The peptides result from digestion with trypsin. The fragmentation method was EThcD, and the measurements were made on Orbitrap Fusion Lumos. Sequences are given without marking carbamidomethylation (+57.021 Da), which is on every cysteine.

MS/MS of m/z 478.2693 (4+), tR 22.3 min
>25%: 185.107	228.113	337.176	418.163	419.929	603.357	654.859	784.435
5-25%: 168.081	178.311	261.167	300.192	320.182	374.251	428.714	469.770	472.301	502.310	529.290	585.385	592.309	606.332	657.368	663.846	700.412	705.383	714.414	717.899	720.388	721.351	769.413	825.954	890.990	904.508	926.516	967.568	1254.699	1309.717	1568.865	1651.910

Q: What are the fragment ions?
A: 529.290 y9^2, 472.301 z4, 585.385 z5, 700.412 z6, 654.859 z12^2, 705.383 z13^2, 769.413 z14^2, 825.954 z15^2, 657.368 b6, 261.167 c2, 374.251 c3, 502.310 c4, 603.357 c5, 967.568 c9, 606.332 c11^2, 663.846 c12^2, 720.388 c13^2, 784.435 c14^2, 890.990 c16^2, 1309.717 z12+1, 1651.910 z15+1, 320.182 b6-18^2

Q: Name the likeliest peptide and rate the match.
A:
* SRLQTAPVPM(+15.99)PDLKNVK - 0.99